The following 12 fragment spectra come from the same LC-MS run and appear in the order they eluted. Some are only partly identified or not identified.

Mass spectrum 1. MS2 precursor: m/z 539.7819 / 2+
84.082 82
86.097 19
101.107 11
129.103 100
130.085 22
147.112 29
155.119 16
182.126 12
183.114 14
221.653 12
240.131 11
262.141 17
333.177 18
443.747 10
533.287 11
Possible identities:
* KASMQSIADK: 65%
* KAAM(+15.99)QSIADK: 25%
Peak assignments (best match):
147.112: y1
262.141: y2
333.177: y3
533.287: y5
129.103: y1-H2O
130.085: y1-NH3
182.126: b2-H2O
183.114: b2-NH3
101.107: a1
84.082: imm(K-NH3)
86.097: imm(L/I)

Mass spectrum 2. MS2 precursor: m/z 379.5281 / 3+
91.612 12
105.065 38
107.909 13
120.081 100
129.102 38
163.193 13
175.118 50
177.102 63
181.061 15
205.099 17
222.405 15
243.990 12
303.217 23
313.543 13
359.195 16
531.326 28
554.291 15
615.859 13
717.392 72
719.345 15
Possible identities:
* SQGFGEEVKR: 90%
Molecular formula: C48H77N15O17 | Calculated monoisotopic mass: 1135.5622 Da | Precursor mass error: +0.2 ppm
Peak assignments:
175.118: y1
303.217: y2
531.326: y4
717.392: y6
359.195: y6²⁺
177.102: internal GF-CO
205.099: internal GF
120.081: imm(F)

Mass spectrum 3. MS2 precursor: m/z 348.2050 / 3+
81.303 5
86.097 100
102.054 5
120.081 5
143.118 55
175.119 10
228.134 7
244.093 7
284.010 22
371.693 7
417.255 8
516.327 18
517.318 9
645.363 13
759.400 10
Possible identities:
* GLINEVNKR: 99%
Molecular formula: C44H79N15O14 | Calculated monoisotopic mass: 1041.5931 Da | Precursor mass error: +0.1 ppm
Peak assignments:
175.119: y1
417.255: y3
516.327: y4
645.363: y5
759.400: y6
371.693: y6-NH3²⁺
143.118: a2
228.134: internal IN
244.093: internal NE
86.097: imm(L/I)
102.054: imm(E)

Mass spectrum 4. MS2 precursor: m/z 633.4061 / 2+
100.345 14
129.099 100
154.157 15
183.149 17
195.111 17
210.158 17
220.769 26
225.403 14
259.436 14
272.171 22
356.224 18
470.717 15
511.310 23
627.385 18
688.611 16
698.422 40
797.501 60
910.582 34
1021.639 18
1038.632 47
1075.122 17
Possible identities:
* KVQIVANLKPR: 99%
Molecular formula: C57H104N18O14 | Calculated monoisotopic mass: 1264.7979 Da | Precursor mass error: -0.2 ppm
Peak assignments:
272.171: y2
627.385: y5
698.422: y6
797.501: y7
910.582: y8
1038.632: y9
356.224: b3
511.310: y9-NH3²⁺
210.158: b2-H2O

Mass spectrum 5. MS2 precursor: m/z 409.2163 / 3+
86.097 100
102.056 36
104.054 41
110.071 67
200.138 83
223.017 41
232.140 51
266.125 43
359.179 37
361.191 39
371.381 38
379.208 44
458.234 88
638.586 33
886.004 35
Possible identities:
* HQLFLEPEGR: 90%
Molecular formula: C55H84N16O16 | Calculated monoisotopic mass: 1224.6251 Da | Precursor mass error: +1.6 ppm
Peak assignments:
232.140: y2
458.234: y4
266.125: b2
379.208: b3
361.191: b3-H2O
86.097: imm(L/I)
102.056: imm(E)
110.071: imm(H)

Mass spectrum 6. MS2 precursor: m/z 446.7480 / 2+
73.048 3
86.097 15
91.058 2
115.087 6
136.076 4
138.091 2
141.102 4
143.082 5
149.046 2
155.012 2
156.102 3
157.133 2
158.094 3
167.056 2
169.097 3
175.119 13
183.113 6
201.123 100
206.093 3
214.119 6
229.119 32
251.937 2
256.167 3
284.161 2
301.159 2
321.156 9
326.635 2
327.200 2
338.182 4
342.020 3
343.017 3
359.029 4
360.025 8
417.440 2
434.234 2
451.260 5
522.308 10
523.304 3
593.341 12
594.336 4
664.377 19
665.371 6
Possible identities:
* DLAAALYR: 99%
Molecular formula: C40H65N11O12 | Calculated monoisotopic mass: 891.4814 Da | Precursor mass error: +0.0 ppm
Peak assignments:
175.119: y1
338.182: y2
522.308: y4
593.341: y5
664.377: y6
229.119: b2
158.094: y1-NH3
321.156: y2-NH3
201.123: a2
115.087: internal AA-CO
143.082: internal AA
214.119: internal AAA
256.167: internal LAA
327.200: internal LAAA
86.097: imm(L/I)
136.076: imm(Y)

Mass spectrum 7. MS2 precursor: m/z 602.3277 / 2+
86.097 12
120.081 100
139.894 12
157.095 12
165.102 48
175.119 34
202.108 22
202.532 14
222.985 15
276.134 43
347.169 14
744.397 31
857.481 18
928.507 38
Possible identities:
* FQALNQVLDR: 90%
Molecular formula: C53H86N16O16 | Calculated monoisotopic mass: 1202.6408 Da | Precursor mass error: +0.1 ppm
Peak assignments:
175.119: y1
744.397: y6
857.481: y7
928.507: y8
276.134: b2
347.169: b3
86.097: imm(L/I)
120.081: imm(F)

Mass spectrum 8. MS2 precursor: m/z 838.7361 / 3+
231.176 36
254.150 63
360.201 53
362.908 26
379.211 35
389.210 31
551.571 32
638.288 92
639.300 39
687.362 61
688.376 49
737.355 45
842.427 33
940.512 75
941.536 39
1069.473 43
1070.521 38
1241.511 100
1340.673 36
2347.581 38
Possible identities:
* KQETSIPGVYAVGDC(+57.02)ATVYDNAR: 90%
Molecular formula: C107H168N30O38S | Calculated monoisotopic mass: 2513.1857 Da | Precursor mass error: +0.3 ppm
Peak assignments:
360.201: y3
638.288: y5
737.355: y6
1069.473: y9
1241.511: y11
687.362: b6
940.512: b9
254.150: internal PGV

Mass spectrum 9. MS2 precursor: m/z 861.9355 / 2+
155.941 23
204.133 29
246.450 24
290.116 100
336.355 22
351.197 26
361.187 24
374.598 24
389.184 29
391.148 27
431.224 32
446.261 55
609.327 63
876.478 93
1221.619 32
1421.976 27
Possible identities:
* TGMVLTDEPGIYIEGK: 90%
Molecular formula: C76H123N17O26S | Calculated monoisotopic mass: 1721.8546 Da | Precursor mass error: +1.1 ppm
Peak assignments:
204.133: y2
446.261: y4
609.327: y5
876.478: y8
290.116: b3
389.184: b4
361.187: a4
431.224: internal PGIY

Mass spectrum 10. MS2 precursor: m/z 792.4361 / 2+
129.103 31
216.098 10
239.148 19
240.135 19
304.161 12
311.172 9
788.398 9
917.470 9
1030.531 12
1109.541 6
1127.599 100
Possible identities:
* LSQKPLEELLEER: 90%
Molecular formula: C69H118N18O24 | Calculated monoisotopic mass: 1582.8566 Da | Precursor mass error: +0.6 ppm
Peak assignments:
304.161: y2
917.470: y7
1030.531: y8
1127.599: y9
311.172: b3-H2O
216.098: internal SQ

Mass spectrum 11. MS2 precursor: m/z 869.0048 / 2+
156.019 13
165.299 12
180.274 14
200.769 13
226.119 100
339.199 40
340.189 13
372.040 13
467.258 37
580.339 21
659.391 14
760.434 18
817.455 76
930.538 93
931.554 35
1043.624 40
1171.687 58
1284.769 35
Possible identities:
* LNPQIQIIGTGGVLTGR: 90%
Molecular formula: C76H133N23O23 | Calculated monoisotopic mass: 1735.9945 Da | Precursor mass error: +0.3 ppm
Peak assignments:
659.391: y7
760.434: y8
817.455: y9
930.538: y10
1043.624: y11
1171.687: y12
1284.769: y13
226.119: internal PQ

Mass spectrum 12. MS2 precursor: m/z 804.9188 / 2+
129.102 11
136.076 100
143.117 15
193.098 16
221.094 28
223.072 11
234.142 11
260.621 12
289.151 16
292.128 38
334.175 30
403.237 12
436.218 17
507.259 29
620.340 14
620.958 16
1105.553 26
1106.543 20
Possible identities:
* IGYAVGEADIIAAMSK: 90%
Molecular formula: C71H117N17O23S | Calculated monoisotopic mass: 1607.8229 Da | Precursor mass error: +0.1 ppm
Peak assignments:
234.142: y2
436.218: y4
507.259: y5
620.340: y6
1105.553: y11
334.175: b3
129.102: y1-H2O
143.117: a2
292.128: internal GYA
136.076: imm(Y)

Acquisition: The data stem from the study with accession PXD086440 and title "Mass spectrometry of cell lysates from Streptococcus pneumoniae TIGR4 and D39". Species listed for the study: Streptococcus pneumoniae TIGR4 and Streptococcus pneumoniae D39. Peptides were produced with trypsin as the protease. Source instrument: Q Exactive HF.